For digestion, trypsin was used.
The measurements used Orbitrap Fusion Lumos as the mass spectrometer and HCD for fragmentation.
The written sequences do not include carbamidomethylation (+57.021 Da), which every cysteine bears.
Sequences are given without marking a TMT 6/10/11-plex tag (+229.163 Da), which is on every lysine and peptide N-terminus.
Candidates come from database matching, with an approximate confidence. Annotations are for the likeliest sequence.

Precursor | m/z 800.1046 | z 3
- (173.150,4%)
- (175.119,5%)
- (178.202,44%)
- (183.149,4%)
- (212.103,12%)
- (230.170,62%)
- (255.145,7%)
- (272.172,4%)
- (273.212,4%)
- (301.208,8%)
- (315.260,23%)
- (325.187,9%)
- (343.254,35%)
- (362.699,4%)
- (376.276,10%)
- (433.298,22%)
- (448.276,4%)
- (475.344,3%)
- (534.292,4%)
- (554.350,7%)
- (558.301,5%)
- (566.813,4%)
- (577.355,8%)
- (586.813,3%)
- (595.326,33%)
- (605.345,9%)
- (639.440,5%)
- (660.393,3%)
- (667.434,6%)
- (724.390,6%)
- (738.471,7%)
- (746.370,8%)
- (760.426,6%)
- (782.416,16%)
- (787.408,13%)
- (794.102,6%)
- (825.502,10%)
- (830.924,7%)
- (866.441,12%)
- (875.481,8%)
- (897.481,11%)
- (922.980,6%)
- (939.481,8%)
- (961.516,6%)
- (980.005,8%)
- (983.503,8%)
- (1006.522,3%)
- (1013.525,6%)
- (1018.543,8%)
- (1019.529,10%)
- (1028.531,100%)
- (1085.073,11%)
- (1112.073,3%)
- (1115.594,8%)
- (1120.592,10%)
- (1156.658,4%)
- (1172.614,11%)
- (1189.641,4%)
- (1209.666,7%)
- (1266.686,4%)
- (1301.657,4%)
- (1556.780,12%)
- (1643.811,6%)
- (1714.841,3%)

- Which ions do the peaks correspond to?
  y1	175.119
PN internal	212.103
cleaved tag	230.170
y2-17	255.145
y2	272.172
a1	315.260
PNL internal	325.187
b1	343.254
b3	554.350
y11-17^2	558.301
y11^2	566.813
y12-17^2	586.813
y12^2	595.326
a4	639.440
b4	667.434
b5	738.471
y8	782.416
y16^2	787.408
prec-18^3	794.102
b6	825.502
y17^2	830.924
y18^2	866.441
y19^2	922.980
y20^2	980.005
y10-17	1018.543
y21^2	1028.531
y11-17	1115.594
y12-17	1172.614
y12	1189.641
b10	1209.666
b11	1266.686
y13-17	1301.657
y16-17	1556.780
y17-17	1643.811
y18-17	1714.841

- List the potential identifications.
  LPNLASPSAEGPPRPSPGTAPR
Match confidence: 0.99
Other possibilities: none

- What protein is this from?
  Target of Myb1 membrane trafficking protein (Tom1, O88746), residues 457 to 478.

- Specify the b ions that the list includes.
  b1, b3, b4, b5, b6, b10 and b11.

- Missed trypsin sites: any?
  None.